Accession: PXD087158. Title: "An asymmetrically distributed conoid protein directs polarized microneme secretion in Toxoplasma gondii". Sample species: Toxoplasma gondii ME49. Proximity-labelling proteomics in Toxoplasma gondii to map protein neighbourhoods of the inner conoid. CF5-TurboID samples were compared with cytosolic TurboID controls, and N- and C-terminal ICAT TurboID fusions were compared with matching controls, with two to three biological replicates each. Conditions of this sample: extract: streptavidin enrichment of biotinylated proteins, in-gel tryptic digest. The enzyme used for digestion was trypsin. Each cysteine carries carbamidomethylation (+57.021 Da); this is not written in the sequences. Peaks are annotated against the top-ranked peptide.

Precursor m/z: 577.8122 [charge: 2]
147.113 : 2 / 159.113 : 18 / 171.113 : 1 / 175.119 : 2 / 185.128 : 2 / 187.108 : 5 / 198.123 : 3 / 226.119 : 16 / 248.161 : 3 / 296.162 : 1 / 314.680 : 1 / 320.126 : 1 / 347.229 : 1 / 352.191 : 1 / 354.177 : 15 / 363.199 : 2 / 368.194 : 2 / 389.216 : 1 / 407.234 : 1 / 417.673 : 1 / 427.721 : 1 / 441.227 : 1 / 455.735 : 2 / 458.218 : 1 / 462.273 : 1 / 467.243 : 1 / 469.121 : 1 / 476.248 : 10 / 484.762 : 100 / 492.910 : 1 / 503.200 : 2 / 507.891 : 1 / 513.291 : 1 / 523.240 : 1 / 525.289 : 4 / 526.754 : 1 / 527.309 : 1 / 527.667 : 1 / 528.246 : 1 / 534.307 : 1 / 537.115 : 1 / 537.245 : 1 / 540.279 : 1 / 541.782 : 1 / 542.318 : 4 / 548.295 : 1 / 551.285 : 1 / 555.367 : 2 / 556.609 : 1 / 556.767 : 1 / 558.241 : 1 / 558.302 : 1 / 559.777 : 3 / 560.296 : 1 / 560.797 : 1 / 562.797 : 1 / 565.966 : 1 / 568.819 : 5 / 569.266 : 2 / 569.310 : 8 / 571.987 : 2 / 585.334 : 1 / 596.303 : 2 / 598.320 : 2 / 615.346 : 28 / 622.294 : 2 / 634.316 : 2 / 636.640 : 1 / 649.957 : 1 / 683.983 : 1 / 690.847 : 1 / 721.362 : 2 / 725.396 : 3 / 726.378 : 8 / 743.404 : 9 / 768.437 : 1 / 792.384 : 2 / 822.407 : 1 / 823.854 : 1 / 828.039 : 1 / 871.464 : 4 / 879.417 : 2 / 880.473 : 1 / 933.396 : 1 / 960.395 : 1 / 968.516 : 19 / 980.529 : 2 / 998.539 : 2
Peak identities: 484.76 [y9^2+] | 615.35 [y6] | 968.52 [y9] | 159.11 [a2] | 226.12 [int. PQ] | 354.18 [int. PQQ] | 476.25 [y9-NH3^2+] | 743.40 [y7] | 726.38 [y7-NH3] | 187.11 [b2] | 525.29 [y10-H2O^2+] | 871.46 [y8] | 248.16 [y2] | 725.40 [y7-H2O] | 198.12 [int. PQ-CO] | 147.11 [y1] | 368.19 [int. PGNV] | 363.20 [y7-H2O^2+] | 622.29 [int. PQQPGN] | 598.32 [y6-NH3] | 540.28 [b5] | 347.23 [y3] | 427.72 [y8-NH3^2+]
Proposed peptide: SVPQQPGNVTK
Conf.: 0.99
Formula: C49H83N15O17
Share of listed intensity explained: 72%
From protein: Uncharacterized protein (TGME49_245560, S8G005)
Position in protein: 675-685
Measured neutral mass: 1153.610 Da
Stretches of unproven order: S1-V2, P6-N8